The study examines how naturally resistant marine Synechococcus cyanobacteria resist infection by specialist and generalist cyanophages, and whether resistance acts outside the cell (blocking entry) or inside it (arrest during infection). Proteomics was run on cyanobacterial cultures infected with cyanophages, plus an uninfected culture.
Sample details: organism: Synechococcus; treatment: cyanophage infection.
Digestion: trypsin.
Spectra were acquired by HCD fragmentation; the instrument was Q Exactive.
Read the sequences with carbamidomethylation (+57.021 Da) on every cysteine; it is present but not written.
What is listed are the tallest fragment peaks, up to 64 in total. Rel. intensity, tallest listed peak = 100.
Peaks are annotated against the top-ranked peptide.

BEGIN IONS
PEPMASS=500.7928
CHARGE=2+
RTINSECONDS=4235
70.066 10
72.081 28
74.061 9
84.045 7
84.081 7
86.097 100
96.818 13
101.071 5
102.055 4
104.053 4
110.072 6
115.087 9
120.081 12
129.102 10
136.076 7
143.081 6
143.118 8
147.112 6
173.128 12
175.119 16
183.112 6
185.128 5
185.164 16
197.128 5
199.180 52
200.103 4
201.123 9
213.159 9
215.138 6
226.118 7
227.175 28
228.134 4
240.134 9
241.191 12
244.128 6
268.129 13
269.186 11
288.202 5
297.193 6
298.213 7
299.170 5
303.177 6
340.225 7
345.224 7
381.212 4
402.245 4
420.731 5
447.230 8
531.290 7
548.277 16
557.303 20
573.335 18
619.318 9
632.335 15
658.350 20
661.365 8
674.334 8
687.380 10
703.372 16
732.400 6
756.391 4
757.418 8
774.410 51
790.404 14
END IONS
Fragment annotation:
- y(1) +R, 175.119
- y(2) +Q, 303.177
- y(4) +VE, 531.290
- y(5) +T, 632.335
- y(6) +A, 703.372
- y(7) +A, 774.410
- b(2) +LL, 227.175
- b(3) +A, 298.213
- a(2), 199.180
- int AA-CO, 115.087
- int AA, 143.081
- int TV-CO, 173.128
- int TV-H2O, 183.112
- int LA, 185.128
- int TV, 201.123
- int AAT-H2O, 226.118
- int AAT, 244.128
- Imm-V, 72.081
- Imm-T, 74.061
- Imm-E-H2O, 84.045
- Imm-L/I, 86.097
- Imm-Q, 101.071
- Imm-E, 102.055
Top hit: LLAATVEQR
Probability: 99%
Competing matches: none found
Calculated monoisotopic mass: 999.5713 Da | Mass error: -0.2 ppm | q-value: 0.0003 | Residues whose order the peaks leave open: V6-E7